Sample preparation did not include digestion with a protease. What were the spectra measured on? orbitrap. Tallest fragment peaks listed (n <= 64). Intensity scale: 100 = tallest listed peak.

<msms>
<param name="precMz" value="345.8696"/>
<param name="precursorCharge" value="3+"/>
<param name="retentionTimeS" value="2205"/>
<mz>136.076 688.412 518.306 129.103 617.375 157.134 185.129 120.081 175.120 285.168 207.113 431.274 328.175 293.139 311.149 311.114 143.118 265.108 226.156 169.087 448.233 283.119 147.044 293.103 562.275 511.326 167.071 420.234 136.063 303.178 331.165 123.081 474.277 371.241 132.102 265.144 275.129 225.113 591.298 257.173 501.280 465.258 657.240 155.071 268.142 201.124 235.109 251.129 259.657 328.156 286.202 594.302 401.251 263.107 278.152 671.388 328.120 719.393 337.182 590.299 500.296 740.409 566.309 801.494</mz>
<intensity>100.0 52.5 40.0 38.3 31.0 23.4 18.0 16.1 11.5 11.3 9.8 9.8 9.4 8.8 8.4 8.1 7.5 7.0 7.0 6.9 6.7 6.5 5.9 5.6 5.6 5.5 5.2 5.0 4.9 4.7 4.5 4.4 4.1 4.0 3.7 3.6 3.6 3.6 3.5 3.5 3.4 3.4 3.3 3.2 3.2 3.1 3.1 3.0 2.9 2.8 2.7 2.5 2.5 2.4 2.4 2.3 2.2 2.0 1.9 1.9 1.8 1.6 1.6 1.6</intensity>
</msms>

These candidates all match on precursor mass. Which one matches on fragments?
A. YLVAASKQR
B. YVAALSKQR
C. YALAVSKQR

C: YALAVSKQR.

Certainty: confident
Labelled peaks: 136.08 Y immonium, 157.13 internal AL-CO, 175.12 y_1, 185.13 internal AL, 207.11 a_2, 235.11 b_2, 259.66 y_4 2+, 285.17 y_2-H2O, 303.18 y_2, 401.25 y_7 2+, 431.27 y_3, 500.30 y_4-H2O, 501.28 y_4-NH3, 518.31 p 2+, 617.38 y_5, 671.39 y_6-NH3, 688.41 y_6, 801.49 y_7